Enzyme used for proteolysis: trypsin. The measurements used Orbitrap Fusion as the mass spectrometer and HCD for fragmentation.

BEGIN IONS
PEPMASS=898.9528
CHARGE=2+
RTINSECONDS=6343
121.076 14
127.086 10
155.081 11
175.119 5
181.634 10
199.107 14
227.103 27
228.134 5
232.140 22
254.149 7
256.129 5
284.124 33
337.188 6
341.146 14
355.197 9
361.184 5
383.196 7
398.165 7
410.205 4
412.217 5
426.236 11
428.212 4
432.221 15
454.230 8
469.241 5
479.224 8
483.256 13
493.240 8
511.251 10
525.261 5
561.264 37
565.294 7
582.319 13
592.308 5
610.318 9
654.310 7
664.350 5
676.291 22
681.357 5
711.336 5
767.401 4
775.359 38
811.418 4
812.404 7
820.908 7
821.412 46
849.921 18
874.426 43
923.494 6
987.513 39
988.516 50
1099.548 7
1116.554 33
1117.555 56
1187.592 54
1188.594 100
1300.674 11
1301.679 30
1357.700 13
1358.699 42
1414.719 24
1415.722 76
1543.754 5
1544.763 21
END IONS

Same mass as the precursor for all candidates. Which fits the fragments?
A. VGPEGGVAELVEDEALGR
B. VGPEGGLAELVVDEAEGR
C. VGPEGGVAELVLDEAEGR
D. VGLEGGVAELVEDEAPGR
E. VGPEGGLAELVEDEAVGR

Option B.

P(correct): 0.99
Fragment matches: 1187.592 y11+, 874.426 y8+, 987.513 y9+, 775.359 y7+, 561.264 y5+, 1116.554 y10+, 284.124 int(GPE), 1414.719 y14+, 232.140 y2+, 676.291 y6+, 432.221 y4+, 341.146 int(GPEG), 1357.700 y13+, 1300.674 y12+, 355.197 a4+, 610.318 b7+, 454.230 int(PEGGL), 479.224 b6-H2O+, 812.404 y16-NH3++, 383.196 b4+, 820.908 y16++, 254.149 b3+, 228.134 int(GGL), 592.308 b7-H2O+, 175.119 y1+, 361.184 y3+, 681.357 b8+, 1543.754 y15+